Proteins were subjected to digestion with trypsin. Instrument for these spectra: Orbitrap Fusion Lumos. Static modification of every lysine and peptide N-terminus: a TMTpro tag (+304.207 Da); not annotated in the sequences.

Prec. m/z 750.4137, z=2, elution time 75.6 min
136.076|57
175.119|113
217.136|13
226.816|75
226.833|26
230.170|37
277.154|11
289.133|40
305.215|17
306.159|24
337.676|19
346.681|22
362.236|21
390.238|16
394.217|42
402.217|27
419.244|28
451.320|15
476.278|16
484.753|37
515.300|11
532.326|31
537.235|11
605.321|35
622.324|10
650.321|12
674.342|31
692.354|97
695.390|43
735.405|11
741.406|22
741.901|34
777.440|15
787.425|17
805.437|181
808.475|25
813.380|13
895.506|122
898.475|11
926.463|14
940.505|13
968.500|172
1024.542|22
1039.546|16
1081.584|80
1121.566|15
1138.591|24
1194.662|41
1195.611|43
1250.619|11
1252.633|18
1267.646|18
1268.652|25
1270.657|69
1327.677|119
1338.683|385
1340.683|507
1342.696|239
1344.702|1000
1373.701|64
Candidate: GNESIYLLMR
Match confidence: 99%
PTMs: only the fixed ones
Elemental formula: C60[13C]7H111N15[15N]2O19S
Mass error: -0.7 ppm
Share of listed intensity explained: 32%
Bond coverage: 9 of 9
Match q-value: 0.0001
Matched peaks:
175.119  y1
306.159  y2
419.244  y3
532.326  y4
695.390  y5
808.475  y6
895.506  y7
1024.542  y8
1138.591  y9
362.236  b1
476.278  b2
605.321  b3
692.354  b4
805.437  b5
968.500  b6
1081.584  b7
1194.662  b8
289.133  y2-NH3
402.217  y3-NH3
515.300  y4-NH3
1121.566  y9-NH3
674.342  b4-H2O
787.425  b5-H2O
777.440  a5
940.505  a6
741.406  precursor-H2O 2+
741.901  precursor-NH3 2+
390.238  int. IYL
136.076  immonium Y
305.215  intact tag